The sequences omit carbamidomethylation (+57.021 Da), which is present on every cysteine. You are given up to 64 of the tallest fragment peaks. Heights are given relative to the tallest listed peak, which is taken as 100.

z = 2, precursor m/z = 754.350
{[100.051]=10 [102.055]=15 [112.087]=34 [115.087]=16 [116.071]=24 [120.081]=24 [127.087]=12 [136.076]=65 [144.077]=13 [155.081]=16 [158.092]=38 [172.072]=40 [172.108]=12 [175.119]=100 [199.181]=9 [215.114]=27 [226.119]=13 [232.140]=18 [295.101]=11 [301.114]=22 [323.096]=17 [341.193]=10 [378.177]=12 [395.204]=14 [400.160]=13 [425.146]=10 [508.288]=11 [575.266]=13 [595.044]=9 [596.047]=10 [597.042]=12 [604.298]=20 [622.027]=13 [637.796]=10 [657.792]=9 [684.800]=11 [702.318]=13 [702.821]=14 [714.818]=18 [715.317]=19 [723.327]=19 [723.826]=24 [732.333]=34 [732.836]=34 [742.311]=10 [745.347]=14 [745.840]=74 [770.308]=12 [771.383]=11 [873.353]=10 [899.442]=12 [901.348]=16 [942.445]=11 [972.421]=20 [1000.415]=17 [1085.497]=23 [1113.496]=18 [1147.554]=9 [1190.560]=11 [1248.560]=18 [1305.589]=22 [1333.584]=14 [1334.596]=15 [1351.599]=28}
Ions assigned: 175.119 y1 | 232.140 y2 | 395.204 y3 | 508.288 y4 | 172.072 b2 | 323.096 b3 | 770.308 b7 | 901.348 b8 | 1000.415 b9 | 1113.496 b10 | 1333.584 b12 | 158.092 y1-17 | 215.114 y2-17 | 378.177 y3-17 | 144.077 a2 | 295.101 a3 | 742.311 a7 | 873.353 a8 | 972.421 a9 | 1305.589 a12 | 745.347 parent-18(2+) | 745.840 parent-17(2+) | 112.087 R-17 immonium | 120.081 F immonium | 136.076 Y immonium | 1334.596 b12 isotope
Top candidate: NGETFQAMVLYGR and a sodium ion in place of a proton (+21.982 Da), position not fixed by the fragments - 90%
Observed mass: 1506.685 Da

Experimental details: Source species: Rattus norvegicus. Enzymatic digestion was performed using trypsin.